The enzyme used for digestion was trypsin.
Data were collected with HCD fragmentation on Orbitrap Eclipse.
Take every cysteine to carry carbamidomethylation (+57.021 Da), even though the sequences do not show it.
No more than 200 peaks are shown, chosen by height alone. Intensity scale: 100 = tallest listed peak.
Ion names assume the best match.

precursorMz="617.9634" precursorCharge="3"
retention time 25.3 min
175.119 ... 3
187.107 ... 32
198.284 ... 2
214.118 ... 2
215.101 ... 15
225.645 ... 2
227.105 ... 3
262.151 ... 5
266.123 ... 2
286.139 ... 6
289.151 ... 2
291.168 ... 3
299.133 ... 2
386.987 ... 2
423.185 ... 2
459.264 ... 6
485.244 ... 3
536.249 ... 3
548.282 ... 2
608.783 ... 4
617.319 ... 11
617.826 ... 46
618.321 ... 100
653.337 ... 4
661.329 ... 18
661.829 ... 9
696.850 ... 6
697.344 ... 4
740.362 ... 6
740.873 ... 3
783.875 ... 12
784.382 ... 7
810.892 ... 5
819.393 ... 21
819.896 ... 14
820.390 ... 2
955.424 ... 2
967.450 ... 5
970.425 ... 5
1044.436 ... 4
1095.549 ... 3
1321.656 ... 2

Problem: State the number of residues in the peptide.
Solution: A total of 19 residues.

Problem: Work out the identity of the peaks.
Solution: a2 = 187.11, y17²⁺ = 819.39, y13²⁺ = 661.33, b2 = 215.10, y17²⁺ 13C = 819.90, y16²⁺ = 783.88, y13²⁺ 13C = 661.83, y16²⁺ 13C = 784.38, b3 = 286.14, y14²⁺ = 696.85, y15²⁺ = 740.36, y17-NH3²⁺ = 810.89, y10 = 967.45, y7 = 653.34, y5 = 485.24, y3 = 291.17, y11 = 1095.55, AGH internal = 266.12, y13 = 1321.66, y11²⁺ = 548.28

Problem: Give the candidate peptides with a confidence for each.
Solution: DVASSAPEKAENPAGHGSK
Estimated confidence: 99%

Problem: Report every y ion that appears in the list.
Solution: y3, y5, y7, y10, y11, y13, y14, y15, y16 and y17.

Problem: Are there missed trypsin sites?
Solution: 1 missed, following K9.